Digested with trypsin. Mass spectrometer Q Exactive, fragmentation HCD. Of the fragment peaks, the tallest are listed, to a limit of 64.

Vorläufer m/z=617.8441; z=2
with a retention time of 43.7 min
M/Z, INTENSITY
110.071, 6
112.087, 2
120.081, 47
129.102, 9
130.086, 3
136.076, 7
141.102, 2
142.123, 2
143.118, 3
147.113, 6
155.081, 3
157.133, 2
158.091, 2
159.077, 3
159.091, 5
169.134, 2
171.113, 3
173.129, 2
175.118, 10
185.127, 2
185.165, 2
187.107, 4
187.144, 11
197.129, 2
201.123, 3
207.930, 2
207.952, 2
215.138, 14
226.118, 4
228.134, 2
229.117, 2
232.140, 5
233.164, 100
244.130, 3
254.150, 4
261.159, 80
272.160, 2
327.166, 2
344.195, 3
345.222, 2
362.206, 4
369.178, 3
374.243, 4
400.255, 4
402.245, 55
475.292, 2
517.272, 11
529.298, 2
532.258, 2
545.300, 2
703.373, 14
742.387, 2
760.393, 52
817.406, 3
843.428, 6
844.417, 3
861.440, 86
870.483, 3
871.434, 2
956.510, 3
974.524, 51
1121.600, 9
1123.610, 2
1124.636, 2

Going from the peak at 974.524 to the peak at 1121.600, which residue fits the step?
The spacing of 147.076 matches phenylalanine (F), whose residue mass is 147.068.

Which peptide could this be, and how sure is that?
IFITGSVDGLGR
How sure: 99%

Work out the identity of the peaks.
y1 = 175.118, y2 = 232.140, y3 = 345.222, y4 = 402.245, y5 = 517.272, y7 = 703.373, y8 = 760.393, y9 = 861.440, y10 = 974.524, y11 = 1121.600, b2 = 261.159, b3 = 374.243, b4 = 475.292, y1-NH3 = 158.091, y8-H2O = 742.387, y9-H2O = 843.428, y9-NH3 = 844.417, y10-H2O = 956.510, a2 = 233.164, int(GL-CO) = 143.118, int(TG) = 159.077, int(GL) = 171.113, int(SV) = 187.107, int(IT-CO) = 187.144, int(IT-H2O) = 197.129, int(IT) = 215.138, int(GSV-H2O) = 226.118, int(GLG) = 228.134, int(GSV) = 244.130, int(ITG-H2O) = 254.150, int(ITG) = 272.160, int(FIT-H2O) = 344.195, int(FIT) = 362.206, immonium R-NH3 = 112.087, immonium F = 120.081

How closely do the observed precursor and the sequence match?
Against the calculated m/z of 617.8431, the error is +1.5 ppm.

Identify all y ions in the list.
y1, y2, y3, y4, y5, y7, y8, y9, y10 and y11.